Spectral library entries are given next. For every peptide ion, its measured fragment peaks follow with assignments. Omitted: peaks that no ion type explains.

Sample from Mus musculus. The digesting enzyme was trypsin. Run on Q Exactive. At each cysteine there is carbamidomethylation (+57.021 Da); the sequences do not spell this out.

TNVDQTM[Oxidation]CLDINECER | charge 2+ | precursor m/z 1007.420
175.119	19	y1+
188.103	6	a2+
216.098	75	b2+
244.092	7	int DQ
297.151	6	b3-H2O+
315.165	16	b3+
343.158	6	int VDQ
413.166	12	b4-NH3+
430.192	15	b4+
464.192	22	y3+
593.233	20	y4+
707.277	80	y5+
820.357	64	y6+
935.391	97	y7+
1048.469	41	y8+
1208.498	100	y9+
1355.539	20	y10+
1392.578	48	y11-CH4SO+
Est. probability: 99%

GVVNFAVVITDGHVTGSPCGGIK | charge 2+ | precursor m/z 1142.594
110.072	12	imm. H
129.102	21	a2+
147.113	11	y1+
157.098	22	b2+
214.119	26	int VN
256.166	13	b3+
262.118	22	int NF
333.154	26	int NFA
361.187	11	int VNF
370.208	15	b4+
374.240	17	y4+
432.222	35	int VNFA
517.277	14	b5+
534.271	11	y5+
560.318	11	a6+
571.286	45	b6-NH3+
588.313	50	b6+
631.322	100	y6+
670.353	31	b7-NH3+
687.384	28	b7+
718.356	13	y7+
775.374	51	y8+
786.442	14	b8+
876.425	86	y9+
975.479	33	y10+
1112.548	29	y11+
1169.583	74	y12+
1284.594	21	y13+
1367.624	12	y14-H2O+
1385.662	56	y14+
1498.735	70	y15+
1597.783	26	y16+
Est. probability: 99%

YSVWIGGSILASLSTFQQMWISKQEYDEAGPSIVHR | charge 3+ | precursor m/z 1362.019
136.076	7	imm. Y
159.091	32	imm. W
175.119	8	y1+
223.106	5	a2+
233.091	5	b2-H2O+
251.102	6	b2+
272.175	12	int WI-CO
286.155	11	int VW
300.170	5	int WI
312.177	7	y2+
315.166	4	int IGGS
332.159	34	b3-H2O+
350.171	11	b3+
373.187	9	int SVW
399.236	4	int VWI
411.245	7	y3+
486.271	4	int SVWI
508.254	15	a4+
536.249	23	b4+
649.330	12	b5+
708.411	6	y6+
765.440	11	y7+
836.469	11	y8+
965.512	23	y9+
1137.532	4	y19++
1243.608	4	y11+
1372.623	7	y12+
1469.221	7	y25++
1500.685	8	y13+
1709.824	5	y31-NH3++
1715.838	11	y15+
2937.407	24	y25+
3008.439	42	y26+
3121.497	49	y27+
3435.637	100	y31+
Est. probability: 99%

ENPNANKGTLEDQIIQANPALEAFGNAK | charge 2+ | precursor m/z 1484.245
129.102	6	y1-H2O+
147.113	5	y1+
169.097	7	int PA
184.108	3	int NP-CO
212.102	18	int NP
218.149	5	y2+
243.145	4	int NK
244.092	7	b2+
282.181	6	int PAL
283.140	6	int PNA
319.138	4	int FGN
389.213	32	y4+
397.183	10	int NPNA
411.222	4	int PALE
482.258	4	int PALEA
508.216	4	b5-H2O+
509.201	5	b5-NH3+
525.277	13	int PNANK
526.219	6	b5+
536.279	35	y5+
607.317	40	y6+
623.236	5	b6-NH3+
736.362	32	y7+
807.376	9	b8-H2O+
825.391	5	b8+
849.440	25	y8+
920.476	6	y9+
926.429	6	b9+
1000.505	8	y10-NH3+
1017.533	100	y10+
1131.573	24	y11+
1168.556	8	b11+
1202.602	27	y12+
1281.640	7	b24-NH3++
1283.580	7	b12+
1312.677	6	y13-H2O+
1313.642	9	y13-NH3+
1330.662	14	y13+
1354.175	6	y26-NH3++
1443.732	14	y14+
2724.364	52	y26+
2967.458	76	precursor+
Est. probability: 99%